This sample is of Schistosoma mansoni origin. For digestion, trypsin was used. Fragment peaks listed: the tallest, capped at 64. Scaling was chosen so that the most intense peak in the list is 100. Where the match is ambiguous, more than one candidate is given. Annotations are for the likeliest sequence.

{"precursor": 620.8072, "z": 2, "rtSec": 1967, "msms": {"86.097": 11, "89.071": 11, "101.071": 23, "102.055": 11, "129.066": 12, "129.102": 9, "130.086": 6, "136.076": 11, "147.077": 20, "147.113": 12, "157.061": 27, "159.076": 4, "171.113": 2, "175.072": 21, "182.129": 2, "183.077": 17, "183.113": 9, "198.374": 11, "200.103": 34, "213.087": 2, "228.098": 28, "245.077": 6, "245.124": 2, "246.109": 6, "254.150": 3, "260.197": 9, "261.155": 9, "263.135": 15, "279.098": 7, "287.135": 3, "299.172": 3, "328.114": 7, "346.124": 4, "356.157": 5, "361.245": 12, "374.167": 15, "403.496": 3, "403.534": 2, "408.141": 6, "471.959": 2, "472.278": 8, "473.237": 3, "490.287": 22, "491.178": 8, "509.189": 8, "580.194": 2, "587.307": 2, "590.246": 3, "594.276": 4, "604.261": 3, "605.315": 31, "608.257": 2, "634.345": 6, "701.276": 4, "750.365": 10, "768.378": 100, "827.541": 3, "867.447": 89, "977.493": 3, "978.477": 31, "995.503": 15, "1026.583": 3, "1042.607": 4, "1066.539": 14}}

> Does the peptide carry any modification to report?
No, there is none to report.

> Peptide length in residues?
A total of 11 residues.

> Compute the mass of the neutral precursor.
Using (m/z − 1.00728) × 2, the mass is 1239.600 Da.

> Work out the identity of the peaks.
768.378 is y6, 867.447 is y7, 200.103 is int. AQ, 978.477 is y8-NH3, 605.315 is y5, 228.098 is b3-H2O, 157.061 is b2-H2O, 101.071 is immonium Q, 490.287 is y4, 175.072 is b2, 147.077 is a2, 374.167 is b4, 995.503 is y8, 1066.539 is y9, 361.245 is y3, 147.113 is y1, 86.097 is immonium L/I, 136.076 is immonium Y, 102.055 is immonium E, 750.365 is y6-H2O, 129.102 is y1-H2O, 260.197 is y2, 509.189 is int. YDET, 472.278 is y4-H2O, 328.114 is int. DET-H2O, 279.098 is int. YD, 408.141 is int. YDE, 246.109 is b3, 130.086 is y1-NH3, 245.077 is int. DE, 356.157 is b4-H2O, 159.076 is int. SA, 346.124 is int. DET, 977.493 is y8-H2O, 287.135 is int. SAQ, 299.172 is int. AQV, 473.237 is b5, 587.307 is y5-H2O

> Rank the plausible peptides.
* SSAQVYDETLK	0.99